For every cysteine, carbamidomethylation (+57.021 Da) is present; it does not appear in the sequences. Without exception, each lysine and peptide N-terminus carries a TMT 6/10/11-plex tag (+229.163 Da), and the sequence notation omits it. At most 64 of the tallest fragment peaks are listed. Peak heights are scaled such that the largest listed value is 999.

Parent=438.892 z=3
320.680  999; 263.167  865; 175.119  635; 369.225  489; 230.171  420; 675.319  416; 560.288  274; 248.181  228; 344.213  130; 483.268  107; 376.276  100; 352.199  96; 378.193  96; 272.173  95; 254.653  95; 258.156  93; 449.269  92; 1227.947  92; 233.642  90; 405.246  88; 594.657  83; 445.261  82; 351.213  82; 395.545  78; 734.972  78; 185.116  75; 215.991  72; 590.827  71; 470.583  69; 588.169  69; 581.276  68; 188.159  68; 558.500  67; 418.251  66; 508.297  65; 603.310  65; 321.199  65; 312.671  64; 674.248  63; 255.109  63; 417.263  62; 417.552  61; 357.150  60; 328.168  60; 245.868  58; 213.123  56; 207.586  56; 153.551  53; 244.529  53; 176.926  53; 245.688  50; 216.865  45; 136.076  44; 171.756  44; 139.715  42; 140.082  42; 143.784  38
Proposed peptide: NTDDDRPPR (firm)
Modified residues: only the fixed ones
Monoisotopic mass: 1313.6527 Da
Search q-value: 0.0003
Measured neutral mass: 1313.654 Da
Stretches of unproven order: none
Interpreted peaks:
| m/z | ion |
|---|---|
| 175.12 | y1 |
| 272.17 | y2 |
| 369.23 | y3 |
| 185.12 | y3^2 |
| 263.17 | y4^2 |
| 320.68 | y5^2 |
| 378.19 | y6^2 |
| 344.21 | b1 |
| 445.26 | b2 |
| 560.29 | b3 |
| 675.32 | b4 |
| 351.21 | y3-H2O |
| 352.20 | y3-NH3 |
| 508.30 | y4-NH3 |
| 254.65 | y4-NH3^2 |
| 417.26 | a2 |
| 230.17 | intact tag |

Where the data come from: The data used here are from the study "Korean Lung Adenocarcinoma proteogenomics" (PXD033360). Material from Homo sapiens was analysed. Recorded for this sample: material: lung tissue; clinical group: never-smoker lung adenocarcinoma without EGFR or ALK alteration; extract: tryptic peptides, high-pH reversed-phase fraction, global proteome; fraction: 21. The protein sample was treated with trypsin for digestion. Instrument and fragmentation method: Q Exactive, HCD.